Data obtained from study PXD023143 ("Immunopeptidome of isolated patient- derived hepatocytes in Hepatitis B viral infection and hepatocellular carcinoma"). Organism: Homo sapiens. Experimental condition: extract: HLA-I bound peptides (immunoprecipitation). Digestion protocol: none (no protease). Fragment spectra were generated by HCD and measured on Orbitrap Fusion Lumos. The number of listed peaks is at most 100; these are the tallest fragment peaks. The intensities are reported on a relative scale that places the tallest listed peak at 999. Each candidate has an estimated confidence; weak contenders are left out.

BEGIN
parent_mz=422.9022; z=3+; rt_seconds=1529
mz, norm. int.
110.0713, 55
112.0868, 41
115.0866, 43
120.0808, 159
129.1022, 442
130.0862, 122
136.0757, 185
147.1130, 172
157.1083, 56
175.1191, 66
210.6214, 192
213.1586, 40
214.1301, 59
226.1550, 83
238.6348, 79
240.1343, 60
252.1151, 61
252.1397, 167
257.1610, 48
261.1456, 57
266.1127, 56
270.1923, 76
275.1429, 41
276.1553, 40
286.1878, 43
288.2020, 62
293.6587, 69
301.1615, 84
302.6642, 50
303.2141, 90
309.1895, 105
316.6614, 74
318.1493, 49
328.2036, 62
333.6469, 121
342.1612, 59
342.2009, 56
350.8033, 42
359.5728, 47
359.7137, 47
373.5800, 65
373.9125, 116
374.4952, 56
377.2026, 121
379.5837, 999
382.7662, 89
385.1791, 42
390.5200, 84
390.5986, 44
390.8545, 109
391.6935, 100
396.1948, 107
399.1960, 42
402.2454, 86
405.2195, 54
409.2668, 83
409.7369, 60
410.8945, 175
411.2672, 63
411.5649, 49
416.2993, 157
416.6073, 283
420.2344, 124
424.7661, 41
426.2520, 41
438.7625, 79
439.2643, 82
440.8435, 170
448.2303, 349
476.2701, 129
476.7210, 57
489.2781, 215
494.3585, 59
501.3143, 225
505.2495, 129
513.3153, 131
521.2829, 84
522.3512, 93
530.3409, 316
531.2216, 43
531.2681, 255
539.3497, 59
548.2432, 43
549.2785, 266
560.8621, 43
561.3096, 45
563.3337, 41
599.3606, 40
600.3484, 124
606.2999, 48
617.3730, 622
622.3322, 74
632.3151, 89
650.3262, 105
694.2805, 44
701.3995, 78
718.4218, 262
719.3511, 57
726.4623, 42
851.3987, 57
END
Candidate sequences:
1. GRSFTTSNIRK (confidence 99%)
Formula: C53H91N19O17 | Cleavages seen: 9 of 10 | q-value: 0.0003 | Neutral mass: 1265.685 Da | Order not shown by the fragments: G1-R2
Identified fragments: 112.0868: immonium R-NH3 | 120.0808: immonium F | 129.1022: y1-H2O | 130.0862: y1-NH3 | 147.1130: y1 | 214.1301: b2 | 257.1610: y4-NH3++ | 275.1429: b5++ | 286.1878: y2-NH3 | 301.1615: b3 | 303.2141: y2 | 309.1895: y5++ | 316.6614: b6-H2O++ | 359.7137: y6++ | 416.2993: y3 | 420.2344: a4 | 448.2303: b4 | 513.3153: y4-NH3 | 521.2829: a5 | 530.3409: y4 | 531.2681: b5-H2O | 549.2785: b5 | 599.3606: y5-H2O | 600.3484: y5-NH3 | 617.3730: y5 | 622.3322: a6 | 632.3151: b6-H2O | 650.3262: b6 | 701.3995: y6-NH3 | 718.4218: y6 | 719.3511: b7-H2O | 851.3987: b8